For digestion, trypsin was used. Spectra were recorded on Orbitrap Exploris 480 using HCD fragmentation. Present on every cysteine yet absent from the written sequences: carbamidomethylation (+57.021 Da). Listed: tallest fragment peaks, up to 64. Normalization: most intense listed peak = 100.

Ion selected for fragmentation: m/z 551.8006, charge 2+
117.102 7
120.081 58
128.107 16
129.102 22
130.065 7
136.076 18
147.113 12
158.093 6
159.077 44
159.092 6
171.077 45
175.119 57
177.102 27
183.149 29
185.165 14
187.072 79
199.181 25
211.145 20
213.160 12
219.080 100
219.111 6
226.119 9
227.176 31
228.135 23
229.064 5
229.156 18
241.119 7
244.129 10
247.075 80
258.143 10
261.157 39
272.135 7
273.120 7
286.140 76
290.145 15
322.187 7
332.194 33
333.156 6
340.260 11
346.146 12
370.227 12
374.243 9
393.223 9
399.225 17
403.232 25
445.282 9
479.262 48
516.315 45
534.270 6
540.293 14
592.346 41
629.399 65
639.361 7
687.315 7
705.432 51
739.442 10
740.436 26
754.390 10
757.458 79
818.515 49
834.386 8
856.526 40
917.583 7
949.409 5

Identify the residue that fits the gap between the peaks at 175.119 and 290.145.
The peaks are 115.026 apart, matching aspartate (D) with residue mass 115.027.

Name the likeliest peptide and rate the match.
DMVQLLLDR (confident, 99%)

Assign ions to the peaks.
158.093 → y1-NH3
175.119 → y1
219.080 → a2
229.064 → b2-H2O
247.075 → b2
272.135 → y2-H2O
273.120 → y2-NH3
290.145 → y2
340.260 → int LLL
346.146 → b3
370.227 → y6-H2O 2+
403.232 → y3
516.315 → y4
629.399 → y5
739.442 → y6-H2O
740.436 → y6-NH3
757.458 → y6
856.526 → y7
Apparently also in the isolation window: DAVLLIFANK, 2+, precursor 552.33. Ions: y1 147.113, b2 187.072, y2 261.157, b3 286.140, y3 332.194, b4 399.225, y4 479.262, y5 592.346, y6 705.432, y7 818.515, y8 917.583